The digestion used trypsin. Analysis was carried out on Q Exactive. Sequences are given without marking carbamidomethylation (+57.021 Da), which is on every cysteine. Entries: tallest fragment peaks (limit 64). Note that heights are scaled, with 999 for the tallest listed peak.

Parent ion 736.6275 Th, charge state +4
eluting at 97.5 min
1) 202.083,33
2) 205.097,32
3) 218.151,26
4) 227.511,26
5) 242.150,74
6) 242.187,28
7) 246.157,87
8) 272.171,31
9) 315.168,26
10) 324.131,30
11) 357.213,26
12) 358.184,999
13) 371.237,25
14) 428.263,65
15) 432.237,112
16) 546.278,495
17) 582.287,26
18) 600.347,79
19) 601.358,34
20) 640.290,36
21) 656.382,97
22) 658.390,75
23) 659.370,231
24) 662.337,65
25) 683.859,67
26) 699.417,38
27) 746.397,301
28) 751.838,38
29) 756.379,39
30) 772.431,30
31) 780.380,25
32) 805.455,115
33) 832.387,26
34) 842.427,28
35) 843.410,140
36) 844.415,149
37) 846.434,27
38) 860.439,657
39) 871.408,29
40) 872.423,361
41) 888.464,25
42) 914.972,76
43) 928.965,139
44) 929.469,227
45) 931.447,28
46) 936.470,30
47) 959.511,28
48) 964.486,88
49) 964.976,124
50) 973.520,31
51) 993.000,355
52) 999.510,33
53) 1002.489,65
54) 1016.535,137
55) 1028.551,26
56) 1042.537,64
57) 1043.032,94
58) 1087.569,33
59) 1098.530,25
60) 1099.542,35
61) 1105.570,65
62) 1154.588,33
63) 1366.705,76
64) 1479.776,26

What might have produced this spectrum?
LKDLFNDHDFRDAVGLAGVNSINWAR - 99%

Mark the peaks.
246.157: y2+ +AR
432.237: y3+ +W
546.278: y4+ +N
659.370: y5+ +I
746.397: y6+ +S
860.439: y7+ +N
959.511: y8+ +V
1016.535: y9+ +G
1087.569: y10+ +A
242.187: b2+ +LK
357.213: b3+ +D
846.434: b7+
1098.530: b9+ +HD
872.423: b15++
928.965: b16++ +L
964.486: b17++ +A
993.000: b18++ +G
662.337: b18+++
1042.537: b19++ +V
1099.542: b20++ +N
842.427: y7-H2O+
843.410: y7-NH3+
999.510: y9-NH3+
914.972: y17-NH3++
600.347: b5-NH3+
202.083: internal NS
242.150: internal GLA
315.168: internal NSI
844.415: y7-NH3+ isotope
929.469: b16++ isotope
1043.032: b19++ isotope

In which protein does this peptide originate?
Threonine synthase (Pden_4315, A1BA35), residues 201 to 226.

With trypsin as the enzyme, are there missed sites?
It contains 2, located after K2 and R11.

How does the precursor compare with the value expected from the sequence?
Theory gives m/z 736.6270; the error is then +0.7 ppm.